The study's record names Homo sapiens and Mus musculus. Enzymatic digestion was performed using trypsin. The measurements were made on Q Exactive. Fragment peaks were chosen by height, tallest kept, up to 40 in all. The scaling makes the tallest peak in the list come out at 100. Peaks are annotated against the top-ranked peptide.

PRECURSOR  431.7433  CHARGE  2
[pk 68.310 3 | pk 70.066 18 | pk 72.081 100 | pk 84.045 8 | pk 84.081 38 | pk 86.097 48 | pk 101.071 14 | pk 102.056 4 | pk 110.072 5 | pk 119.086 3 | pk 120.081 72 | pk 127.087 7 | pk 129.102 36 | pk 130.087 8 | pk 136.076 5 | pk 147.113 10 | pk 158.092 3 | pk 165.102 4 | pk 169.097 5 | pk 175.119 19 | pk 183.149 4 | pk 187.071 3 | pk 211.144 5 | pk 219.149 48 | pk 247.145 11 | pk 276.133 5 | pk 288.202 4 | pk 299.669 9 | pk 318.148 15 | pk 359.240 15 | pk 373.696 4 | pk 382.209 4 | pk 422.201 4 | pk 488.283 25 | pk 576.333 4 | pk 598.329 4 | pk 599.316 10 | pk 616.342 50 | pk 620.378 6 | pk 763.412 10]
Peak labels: imm(V) at 72.081, imm(E-H2O) at 84.045, imm(L/I) at 86.097, imm(Q) at 101.071, imm(E) at 102.056, imm(F) at 120.081, y1-NH3 at 158.092, y1 at 175.119, a2 at 219.149, b2 at 247.145, int FQ at 276.133, y2 at 288.202, y5-H2O++ at 299.669, y3 at 359.240, y6-NH3++ at 373.696, y6++ at 382.209, y4 at 488.283, y5-H2O at 598.329, y5-NH3 at 599.316, y5 at 616.342, y6 at 763.412
Putative peptide: VFQEALR, 0.99
Modified residues: none
Molecular formula: C39H63N11O11
Theoretical neutral mass: 861.4709 Da
Mass error: +1.4 ppm
Explained intensity: 72%
Bonds covered: 6 of 6
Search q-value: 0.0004
Species: Homo sapiens
Precursor neutral mass: 861.472 Da
Order not shown by the fragments: none